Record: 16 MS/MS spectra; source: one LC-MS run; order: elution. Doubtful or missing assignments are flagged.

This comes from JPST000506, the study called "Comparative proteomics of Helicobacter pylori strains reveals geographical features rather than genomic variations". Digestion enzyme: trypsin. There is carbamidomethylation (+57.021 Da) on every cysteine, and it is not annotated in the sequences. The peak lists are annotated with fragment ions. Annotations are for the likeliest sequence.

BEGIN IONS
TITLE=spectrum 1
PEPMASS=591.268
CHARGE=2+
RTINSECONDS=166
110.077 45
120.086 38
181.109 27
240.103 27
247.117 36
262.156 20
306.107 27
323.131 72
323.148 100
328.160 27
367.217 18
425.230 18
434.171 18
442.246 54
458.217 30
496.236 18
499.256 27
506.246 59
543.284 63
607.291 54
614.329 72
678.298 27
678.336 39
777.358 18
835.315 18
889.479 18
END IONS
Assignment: no confident match
Neutral mass: 1180.521 Da

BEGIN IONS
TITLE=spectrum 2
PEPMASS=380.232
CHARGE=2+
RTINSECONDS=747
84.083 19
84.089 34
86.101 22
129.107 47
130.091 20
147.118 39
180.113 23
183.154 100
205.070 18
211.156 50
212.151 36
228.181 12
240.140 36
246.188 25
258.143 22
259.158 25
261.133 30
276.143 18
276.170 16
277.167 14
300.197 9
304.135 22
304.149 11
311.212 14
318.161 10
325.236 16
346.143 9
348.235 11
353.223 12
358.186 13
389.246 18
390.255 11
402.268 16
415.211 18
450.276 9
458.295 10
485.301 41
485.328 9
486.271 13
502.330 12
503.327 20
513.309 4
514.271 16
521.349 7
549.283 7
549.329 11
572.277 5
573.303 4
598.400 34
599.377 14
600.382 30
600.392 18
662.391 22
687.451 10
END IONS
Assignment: unassigned
Neutral mass: 758.449 Da

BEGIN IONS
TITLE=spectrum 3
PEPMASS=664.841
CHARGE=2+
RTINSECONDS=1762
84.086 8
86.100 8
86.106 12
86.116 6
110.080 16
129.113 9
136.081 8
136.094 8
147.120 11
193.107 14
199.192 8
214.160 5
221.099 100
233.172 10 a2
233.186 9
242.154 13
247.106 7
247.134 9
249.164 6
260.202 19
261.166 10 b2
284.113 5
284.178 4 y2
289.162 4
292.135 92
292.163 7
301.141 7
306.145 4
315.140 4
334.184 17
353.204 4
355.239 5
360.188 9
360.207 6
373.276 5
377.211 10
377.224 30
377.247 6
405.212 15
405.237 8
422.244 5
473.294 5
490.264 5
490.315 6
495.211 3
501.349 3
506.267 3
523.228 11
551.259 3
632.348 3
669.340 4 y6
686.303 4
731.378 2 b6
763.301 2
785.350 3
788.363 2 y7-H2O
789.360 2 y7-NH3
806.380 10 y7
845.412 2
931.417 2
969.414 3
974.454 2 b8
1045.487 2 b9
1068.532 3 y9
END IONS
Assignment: LFVYHAENAHK
Confidence: 90%
Mods: none | Protein: Protoporphyrinogen IX oxidase (HP_1484, O26018) | Neutral mass: 1327.667 Da | Order taken from the database: L1-F2, V3-Y4, E7-N8, H10-K11

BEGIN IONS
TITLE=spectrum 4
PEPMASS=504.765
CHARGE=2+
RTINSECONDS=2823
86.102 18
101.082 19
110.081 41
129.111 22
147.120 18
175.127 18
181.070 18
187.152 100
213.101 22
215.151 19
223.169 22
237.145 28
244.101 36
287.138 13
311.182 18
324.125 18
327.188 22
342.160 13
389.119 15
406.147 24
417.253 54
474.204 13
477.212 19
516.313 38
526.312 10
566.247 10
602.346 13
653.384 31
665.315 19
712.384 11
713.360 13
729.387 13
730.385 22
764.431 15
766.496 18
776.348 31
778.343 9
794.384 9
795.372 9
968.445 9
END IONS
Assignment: none found
Neutral mass: 1007.515 Da

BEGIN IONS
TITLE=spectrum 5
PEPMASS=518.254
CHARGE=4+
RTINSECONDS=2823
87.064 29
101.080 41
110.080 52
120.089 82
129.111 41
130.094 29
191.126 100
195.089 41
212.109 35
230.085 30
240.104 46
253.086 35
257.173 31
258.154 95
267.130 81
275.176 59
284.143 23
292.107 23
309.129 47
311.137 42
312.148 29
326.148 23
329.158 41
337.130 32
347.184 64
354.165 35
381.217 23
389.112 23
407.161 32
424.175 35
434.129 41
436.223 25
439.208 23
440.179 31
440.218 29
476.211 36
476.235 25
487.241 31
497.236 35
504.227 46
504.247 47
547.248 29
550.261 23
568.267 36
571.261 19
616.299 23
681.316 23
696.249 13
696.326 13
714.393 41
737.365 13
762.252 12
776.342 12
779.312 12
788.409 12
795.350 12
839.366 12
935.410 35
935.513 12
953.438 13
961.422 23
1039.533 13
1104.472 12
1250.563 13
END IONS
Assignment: no confident match
Neutral mass: 2068.987 Da

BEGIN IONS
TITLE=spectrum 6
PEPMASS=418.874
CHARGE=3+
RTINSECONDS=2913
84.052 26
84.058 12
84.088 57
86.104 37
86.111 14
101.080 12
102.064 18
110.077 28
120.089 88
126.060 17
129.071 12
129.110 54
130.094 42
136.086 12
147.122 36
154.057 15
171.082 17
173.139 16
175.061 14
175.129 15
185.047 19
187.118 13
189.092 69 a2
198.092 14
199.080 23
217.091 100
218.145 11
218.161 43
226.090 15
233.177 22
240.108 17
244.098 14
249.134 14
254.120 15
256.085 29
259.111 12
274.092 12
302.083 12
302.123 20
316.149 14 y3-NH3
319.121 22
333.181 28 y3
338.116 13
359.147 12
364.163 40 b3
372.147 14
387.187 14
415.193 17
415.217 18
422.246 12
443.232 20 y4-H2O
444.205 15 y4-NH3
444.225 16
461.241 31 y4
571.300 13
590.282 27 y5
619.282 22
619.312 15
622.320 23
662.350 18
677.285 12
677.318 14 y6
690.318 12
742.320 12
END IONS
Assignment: SEFLTSEQDAK
Confidence: 99%
Mods: none | Protein: NADH-quinone oxidoreductase subunit I (nuoI, O25858) | Neutral mass: 1253.600 Da | Order taken from the database: S1-F3, L4-T5, D9-K11

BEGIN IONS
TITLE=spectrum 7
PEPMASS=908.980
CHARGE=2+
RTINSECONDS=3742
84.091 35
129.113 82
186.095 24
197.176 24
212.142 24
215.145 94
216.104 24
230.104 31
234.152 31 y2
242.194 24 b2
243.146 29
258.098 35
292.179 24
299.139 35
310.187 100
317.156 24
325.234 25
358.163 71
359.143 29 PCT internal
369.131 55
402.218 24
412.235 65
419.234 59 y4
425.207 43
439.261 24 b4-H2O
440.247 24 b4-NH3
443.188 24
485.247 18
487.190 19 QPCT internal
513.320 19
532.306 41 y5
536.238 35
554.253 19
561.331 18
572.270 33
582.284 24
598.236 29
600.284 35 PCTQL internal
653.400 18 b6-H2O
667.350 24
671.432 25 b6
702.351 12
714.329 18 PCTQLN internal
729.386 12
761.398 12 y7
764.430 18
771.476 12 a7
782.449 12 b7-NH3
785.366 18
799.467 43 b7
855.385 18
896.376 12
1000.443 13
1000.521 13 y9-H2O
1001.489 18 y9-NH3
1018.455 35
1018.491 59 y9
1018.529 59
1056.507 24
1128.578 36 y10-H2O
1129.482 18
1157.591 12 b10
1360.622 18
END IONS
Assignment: KLSQTIQPCTQLNASK
Confidence: 99%
Mods: only the fixed ones | Neutral mass: 1815.945 Da | Order taken from the database: K1-L2, S3-I6, P8-C9, N13-A14, S15-K16

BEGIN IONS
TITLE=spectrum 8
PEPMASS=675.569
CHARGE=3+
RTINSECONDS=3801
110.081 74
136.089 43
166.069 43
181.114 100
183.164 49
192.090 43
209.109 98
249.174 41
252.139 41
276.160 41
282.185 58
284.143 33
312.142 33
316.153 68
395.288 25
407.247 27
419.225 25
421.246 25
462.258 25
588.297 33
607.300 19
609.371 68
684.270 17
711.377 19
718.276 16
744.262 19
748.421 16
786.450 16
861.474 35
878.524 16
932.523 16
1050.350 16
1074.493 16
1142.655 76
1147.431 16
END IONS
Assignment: no reliable match
Neutral mass: 2023.685 Da

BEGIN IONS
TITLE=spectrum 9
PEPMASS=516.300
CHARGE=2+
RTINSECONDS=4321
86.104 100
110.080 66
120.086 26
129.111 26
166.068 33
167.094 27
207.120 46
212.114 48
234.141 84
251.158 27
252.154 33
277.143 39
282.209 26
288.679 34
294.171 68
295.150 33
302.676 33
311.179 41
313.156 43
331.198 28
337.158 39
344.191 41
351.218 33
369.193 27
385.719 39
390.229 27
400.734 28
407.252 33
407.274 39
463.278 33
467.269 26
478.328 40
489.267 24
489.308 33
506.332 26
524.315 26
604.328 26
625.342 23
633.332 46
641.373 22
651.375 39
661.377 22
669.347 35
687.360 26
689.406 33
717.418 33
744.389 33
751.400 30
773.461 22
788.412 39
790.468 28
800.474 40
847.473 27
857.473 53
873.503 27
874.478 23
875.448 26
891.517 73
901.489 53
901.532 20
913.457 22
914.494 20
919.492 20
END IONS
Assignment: not identified
Neutral mass: 1030.585 Da

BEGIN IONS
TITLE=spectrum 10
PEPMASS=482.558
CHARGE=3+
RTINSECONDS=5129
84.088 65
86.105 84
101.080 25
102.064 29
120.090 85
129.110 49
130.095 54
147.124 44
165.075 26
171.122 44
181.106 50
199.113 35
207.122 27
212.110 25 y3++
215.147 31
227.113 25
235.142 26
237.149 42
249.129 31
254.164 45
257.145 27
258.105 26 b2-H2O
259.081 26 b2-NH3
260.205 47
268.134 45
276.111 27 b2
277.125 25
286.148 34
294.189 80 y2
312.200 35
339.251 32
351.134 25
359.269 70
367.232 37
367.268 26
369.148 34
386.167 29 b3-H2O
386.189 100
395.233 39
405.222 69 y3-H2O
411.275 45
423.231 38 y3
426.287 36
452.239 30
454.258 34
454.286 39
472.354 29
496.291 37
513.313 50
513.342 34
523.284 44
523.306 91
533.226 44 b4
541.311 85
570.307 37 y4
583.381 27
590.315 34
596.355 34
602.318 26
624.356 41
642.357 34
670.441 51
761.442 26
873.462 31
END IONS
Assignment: M[+15.9949]QQEQNTFEFK
Confidence: 90%
Mods: oxidation on M1 | Neutral mass: 1444.652 Da | Order taken from the database: M1-Q2, Q3-E4, Q5-T7, F10-K11

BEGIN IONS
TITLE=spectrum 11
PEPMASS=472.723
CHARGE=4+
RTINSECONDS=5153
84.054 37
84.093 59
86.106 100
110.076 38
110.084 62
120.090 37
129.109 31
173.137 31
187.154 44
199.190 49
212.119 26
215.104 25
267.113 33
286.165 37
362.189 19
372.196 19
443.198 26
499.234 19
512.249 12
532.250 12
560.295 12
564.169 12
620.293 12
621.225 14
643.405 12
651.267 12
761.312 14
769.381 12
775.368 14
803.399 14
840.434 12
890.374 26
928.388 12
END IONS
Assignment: no peptide assigned
Neutral mass: 1886.863 Da

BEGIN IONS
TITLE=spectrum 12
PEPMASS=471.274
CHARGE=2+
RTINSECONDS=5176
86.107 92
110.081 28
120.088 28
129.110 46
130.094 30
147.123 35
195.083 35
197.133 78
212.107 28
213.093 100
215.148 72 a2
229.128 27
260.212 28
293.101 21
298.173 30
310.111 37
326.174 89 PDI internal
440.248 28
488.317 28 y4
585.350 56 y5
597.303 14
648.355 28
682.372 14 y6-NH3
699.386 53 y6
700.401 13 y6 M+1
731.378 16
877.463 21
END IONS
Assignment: EINPDIIK
Confidence: 90%
Mods: none | Neutral mass: 940.533 Da | Order taken from the database: E1-I2, D5-K8

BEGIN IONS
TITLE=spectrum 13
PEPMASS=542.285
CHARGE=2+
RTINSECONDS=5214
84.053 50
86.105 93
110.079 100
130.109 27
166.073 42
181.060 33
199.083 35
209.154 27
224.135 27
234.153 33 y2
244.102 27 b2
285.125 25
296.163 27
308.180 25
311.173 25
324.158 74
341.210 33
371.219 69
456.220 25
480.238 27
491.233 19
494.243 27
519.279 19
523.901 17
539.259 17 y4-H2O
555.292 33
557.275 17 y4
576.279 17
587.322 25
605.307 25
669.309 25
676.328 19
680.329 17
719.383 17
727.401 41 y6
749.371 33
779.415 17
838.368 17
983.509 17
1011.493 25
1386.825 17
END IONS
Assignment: ENLGLWHSK
Confidence: 80%
Neutral mass: 1082.555 Da

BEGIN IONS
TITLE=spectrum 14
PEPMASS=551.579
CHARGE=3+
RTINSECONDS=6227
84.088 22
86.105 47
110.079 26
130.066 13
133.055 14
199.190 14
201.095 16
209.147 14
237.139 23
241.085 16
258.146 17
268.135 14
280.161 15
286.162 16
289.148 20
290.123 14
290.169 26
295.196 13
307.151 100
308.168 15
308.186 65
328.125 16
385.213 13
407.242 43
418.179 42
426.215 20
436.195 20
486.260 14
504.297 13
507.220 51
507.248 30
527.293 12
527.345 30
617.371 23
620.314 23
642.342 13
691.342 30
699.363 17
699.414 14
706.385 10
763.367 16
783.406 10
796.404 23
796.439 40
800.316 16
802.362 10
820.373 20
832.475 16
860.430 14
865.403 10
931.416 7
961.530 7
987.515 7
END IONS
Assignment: none found
Neutral mass: 1651.715 Da

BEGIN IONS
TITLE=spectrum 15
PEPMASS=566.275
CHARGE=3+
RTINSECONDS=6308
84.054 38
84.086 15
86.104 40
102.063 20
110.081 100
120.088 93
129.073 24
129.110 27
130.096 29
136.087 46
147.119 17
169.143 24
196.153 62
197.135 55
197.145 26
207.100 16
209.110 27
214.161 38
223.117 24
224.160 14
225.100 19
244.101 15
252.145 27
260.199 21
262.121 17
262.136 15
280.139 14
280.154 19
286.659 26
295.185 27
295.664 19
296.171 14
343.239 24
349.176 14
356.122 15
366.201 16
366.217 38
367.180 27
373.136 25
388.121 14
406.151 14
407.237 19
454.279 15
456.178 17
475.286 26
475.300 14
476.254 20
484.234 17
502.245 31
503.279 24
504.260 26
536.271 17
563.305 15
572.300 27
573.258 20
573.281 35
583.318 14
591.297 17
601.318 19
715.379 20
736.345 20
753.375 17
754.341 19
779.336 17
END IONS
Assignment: none found
Neutral mass: 1695.803 Da

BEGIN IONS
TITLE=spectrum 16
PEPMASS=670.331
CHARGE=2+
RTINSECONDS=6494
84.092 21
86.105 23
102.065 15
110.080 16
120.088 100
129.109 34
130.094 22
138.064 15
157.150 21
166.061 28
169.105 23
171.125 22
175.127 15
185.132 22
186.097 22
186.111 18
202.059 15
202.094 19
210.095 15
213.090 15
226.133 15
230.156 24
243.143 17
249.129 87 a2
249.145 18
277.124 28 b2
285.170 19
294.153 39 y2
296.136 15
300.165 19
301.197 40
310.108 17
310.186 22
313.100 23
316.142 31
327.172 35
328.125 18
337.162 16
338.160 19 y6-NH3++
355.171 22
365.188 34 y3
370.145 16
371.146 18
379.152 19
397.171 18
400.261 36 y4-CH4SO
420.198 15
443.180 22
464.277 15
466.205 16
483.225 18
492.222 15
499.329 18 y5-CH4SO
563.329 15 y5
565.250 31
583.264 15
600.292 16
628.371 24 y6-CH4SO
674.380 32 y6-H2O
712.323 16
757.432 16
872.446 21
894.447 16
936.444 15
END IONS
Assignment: FESNGLEVVAM[+15.9949]K
Confidence: 90%
Mods: oxidation on M11 | Protein: Nucleoside diphosphate kinase (ndk, P56075) | Neutral mass: 1338.647 Da | Order taken from the database: F1-E2, S3-E7, M11-K12